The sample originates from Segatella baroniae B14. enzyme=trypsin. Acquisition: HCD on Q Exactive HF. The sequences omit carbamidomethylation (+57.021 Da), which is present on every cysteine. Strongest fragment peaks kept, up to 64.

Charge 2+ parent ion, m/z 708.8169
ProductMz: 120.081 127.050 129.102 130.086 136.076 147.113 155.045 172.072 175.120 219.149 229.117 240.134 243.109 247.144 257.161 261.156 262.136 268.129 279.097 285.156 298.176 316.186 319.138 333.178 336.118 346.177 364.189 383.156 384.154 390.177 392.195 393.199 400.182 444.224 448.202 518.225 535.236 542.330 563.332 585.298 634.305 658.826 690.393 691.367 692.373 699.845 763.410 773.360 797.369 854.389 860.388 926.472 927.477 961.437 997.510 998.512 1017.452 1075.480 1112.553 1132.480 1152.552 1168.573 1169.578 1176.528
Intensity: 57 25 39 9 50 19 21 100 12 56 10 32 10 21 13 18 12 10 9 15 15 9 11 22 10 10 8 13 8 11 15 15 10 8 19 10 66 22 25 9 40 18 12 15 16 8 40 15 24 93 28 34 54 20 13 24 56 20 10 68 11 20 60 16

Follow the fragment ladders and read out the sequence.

Precursor record: m/z 708.8169 | charge 2+ | neutral mass 1415.619 Da.

With water plus a proton (19.018) as the starting point, the y ladder from the C-terminus reads:
y1 147.113: +128.095 = K
y? 333.178: +186.065 = a gap consistent with W, or A + D, or E + G
y? 448.202: +115.024 = D
y? 535.236: +87.034 = S
y? 634.305: +99.069 = V
y? 797.369: +163.064 = Y
y? 854.389: +57.020 = G
y? 1017.452: +163.063 = Y
y? 1132.480: +115.028 = D
From the last y ion to the intact peptide (MH+): 284.15 = a gap consistent with F + H, or Q + R

In the b series, reading runs from the N-terminus and begins at a proton (1.007):
b2 172.072: +171.065 = a gap consistent with G + N
b3 285.156: +113.084 = L/I
b4 400.182: +115.026 = D

Together the steps give <gap 171.065>LDYGYVSD<gap 186.065>K, with each open stretch written as its mass. I and L are not distinguished.

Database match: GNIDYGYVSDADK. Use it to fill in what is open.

Gap 171.065 -> GN (171.064)
Gap 186.065 -> AD (186.064)
The whole peptide comes to 1415.620 Da, against 1415.619 measured.

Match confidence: 99%
Fragment assignments:
ion	m/z
y1-H2O	129.102
y1-NH3	130.086
immonium Y	136.076
y1	147.113
b2-NH3	155.045
b2	172.072
ID internal	229.117
a3	257.161
b3-NH3	268.129
DY internal	279.097
b3	285.156
y3	333.178
DYG internal	336.118
b4-NH3	383.156
YGY internal	384.154
b4	400.182
y4	448.202
y5	535.236
y6	634.305
y7	797.369
y8	854.389
y9	1017.452
y10	1132.480
Likely interfering peptide: VFGNAYAEYRPK/2 at m/z 707.86, with b2 247.144, y4 563.332, y5 692.373, y6 763.410, y7 926.472, y8 997.510, y10 1168.573